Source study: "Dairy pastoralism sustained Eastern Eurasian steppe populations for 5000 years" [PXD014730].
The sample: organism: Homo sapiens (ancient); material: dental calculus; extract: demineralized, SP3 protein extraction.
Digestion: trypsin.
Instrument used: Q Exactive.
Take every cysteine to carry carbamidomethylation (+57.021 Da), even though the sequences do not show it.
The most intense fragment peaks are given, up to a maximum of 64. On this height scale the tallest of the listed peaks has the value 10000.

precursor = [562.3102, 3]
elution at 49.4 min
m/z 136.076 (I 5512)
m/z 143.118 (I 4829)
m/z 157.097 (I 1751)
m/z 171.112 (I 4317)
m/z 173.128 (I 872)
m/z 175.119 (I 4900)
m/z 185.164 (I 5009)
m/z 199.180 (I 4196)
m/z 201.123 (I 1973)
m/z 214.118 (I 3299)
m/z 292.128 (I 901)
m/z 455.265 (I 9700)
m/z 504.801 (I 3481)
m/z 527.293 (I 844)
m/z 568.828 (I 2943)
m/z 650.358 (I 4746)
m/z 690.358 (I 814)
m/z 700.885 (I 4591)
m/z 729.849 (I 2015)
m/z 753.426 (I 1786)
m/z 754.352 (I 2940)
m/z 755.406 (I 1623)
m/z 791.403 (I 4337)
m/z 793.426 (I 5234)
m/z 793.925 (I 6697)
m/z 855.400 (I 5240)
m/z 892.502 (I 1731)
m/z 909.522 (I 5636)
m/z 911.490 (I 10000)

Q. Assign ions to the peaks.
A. 136.076 imm(Y), 157.097 b2, 175.119 y1, 214.118 b3, 292.128 internal-YQ, 455.265 y8^2, 504.801 y9^2, 568.828 y10^2, 650.358 y11^2, 700.885 y12^2, 793.426 y15^2, 793.925 y15^2 iso1, 892.502 y8-NH3, 909.522 y8

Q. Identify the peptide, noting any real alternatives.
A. VGGATYQVPVEVRPGR, probability 99%